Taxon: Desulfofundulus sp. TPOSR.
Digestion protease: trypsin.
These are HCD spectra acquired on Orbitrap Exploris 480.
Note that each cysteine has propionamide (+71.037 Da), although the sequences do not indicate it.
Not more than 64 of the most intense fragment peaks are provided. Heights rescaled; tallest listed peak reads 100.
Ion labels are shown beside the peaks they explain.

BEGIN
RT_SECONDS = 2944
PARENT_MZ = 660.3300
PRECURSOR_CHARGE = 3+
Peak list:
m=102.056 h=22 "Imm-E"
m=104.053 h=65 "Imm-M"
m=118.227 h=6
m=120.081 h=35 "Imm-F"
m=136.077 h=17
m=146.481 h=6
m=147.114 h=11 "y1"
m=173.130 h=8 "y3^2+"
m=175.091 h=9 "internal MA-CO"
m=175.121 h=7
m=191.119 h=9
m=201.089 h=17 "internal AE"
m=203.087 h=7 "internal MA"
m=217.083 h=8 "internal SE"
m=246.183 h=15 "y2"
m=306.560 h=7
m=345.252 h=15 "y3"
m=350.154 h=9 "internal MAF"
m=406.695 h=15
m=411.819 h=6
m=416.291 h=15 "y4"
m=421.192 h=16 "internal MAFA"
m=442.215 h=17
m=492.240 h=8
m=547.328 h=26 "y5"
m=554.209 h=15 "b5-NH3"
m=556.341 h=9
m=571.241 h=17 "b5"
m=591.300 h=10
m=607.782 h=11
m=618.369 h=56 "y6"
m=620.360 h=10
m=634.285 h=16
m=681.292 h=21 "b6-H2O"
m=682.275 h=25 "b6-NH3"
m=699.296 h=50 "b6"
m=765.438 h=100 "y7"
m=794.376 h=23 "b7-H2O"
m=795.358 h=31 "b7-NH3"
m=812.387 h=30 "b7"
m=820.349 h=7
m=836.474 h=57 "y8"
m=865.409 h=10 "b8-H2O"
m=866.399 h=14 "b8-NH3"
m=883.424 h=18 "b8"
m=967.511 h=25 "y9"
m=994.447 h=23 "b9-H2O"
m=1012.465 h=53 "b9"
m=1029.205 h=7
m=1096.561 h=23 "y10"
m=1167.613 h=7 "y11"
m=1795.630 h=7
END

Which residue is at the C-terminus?
K, that is, lysine.

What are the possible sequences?
QPSEEQLAEMAFAMAVVK - almost certain

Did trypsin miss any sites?
No.

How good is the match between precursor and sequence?
Theoretical m/z 660.3253; mass error +7.2 ppm.

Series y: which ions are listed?
y1, y2, y3, y4, y5, y6, y7, y8, y9, y10 and y11.